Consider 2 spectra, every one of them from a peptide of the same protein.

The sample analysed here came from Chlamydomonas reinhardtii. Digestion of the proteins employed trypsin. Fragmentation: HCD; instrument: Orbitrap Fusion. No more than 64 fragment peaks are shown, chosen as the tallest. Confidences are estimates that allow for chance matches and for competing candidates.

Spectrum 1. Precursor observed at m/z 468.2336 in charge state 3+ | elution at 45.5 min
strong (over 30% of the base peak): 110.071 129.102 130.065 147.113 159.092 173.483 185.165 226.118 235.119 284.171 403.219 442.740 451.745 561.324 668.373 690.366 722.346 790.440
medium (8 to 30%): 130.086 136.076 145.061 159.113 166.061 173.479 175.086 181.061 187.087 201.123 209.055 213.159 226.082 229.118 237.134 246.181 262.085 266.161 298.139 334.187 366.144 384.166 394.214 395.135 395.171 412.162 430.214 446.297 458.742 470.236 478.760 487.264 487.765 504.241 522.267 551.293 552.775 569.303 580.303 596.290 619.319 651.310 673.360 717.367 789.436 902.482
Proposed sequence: ENWAPHVVADHK (99%)
Peak assignments:
y8++: 451.745
immonium W: 159.092
y2: 284.171
y7++: 403.219
y1-H2O: 129.102
y8-H2O++: 442.740
y6: 668.373
y1: 147.113
immonium H: 110.071
y7-H2O++: 394.214
y5: 569.303
int. PHVVAD: 619.319
y9++: 487.264
y2-H2O: 266.161
y4: 470.236
y5-H2O: 551.293
b2-H2O: 226.082
y8: 902.482
b3-H2O: 412.162
y10++: 580.303
y1-NH3: 130.086
int. PHV: 334.187
Probable second peptide in the scan: GSVEDSLVK (2+, m/z 467.25): b2 145.061, y2 246.181, y4 446.297, y5 561.324, y6 690.366, y7 789.436

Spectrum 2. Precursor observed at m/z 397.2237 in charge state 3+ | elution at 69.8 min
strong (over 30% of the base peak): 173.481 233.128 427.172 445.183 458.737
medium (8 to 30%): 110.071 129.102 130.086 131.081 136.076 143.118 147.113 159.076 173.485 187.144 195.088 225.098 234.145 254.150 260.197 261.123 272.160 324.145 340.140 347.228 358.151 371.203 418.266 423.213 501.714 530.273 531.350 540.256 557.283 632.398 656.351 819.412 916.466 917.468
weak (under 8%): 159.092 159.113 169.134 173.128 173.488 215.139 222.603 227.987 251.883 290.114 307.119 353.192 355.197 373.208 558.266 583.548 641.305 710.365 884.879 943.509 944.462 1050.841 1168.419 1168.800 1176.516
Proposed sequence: HGYSITIASIK (99%)
Peak assignments:
b4-H2O: 427.172
b4: 445.183
y4: 418.266
immonium H: 110.071
y1: 147.113
b2: 195.088
y5: 531.350
y6: 632.398
y3: 347.228
immonium Y: 136.076
b3: 358.151
b3-H2O: 340.140
y1-H2O: 129.102
b5-H2O: 540.256
y2: 260.197
y1-NH3: 130.086
a5: 530.273
b5: 558.266
b6-H2O: 641.305
int. TIAS: 373.208
Probable second peptide in the scan: TGLPYVWHSK (3+, m/z 396.54): b2 159.076, y2 234.145, b3 272.160, y3 371.203, y4 557.283, y5 656.351, y6 819.412, y7 916.466

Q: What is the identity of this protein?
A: DJ-1/PfpI domain-containing protein (CHLRE_01g004950v5, A8JFZ4).

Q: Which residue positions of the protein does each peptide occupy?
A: HGYSITIASIK (39-49), ENWAPHVVADHK (195-206).

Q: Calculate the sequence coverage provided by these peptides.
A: 23 of its 229 residues (10%).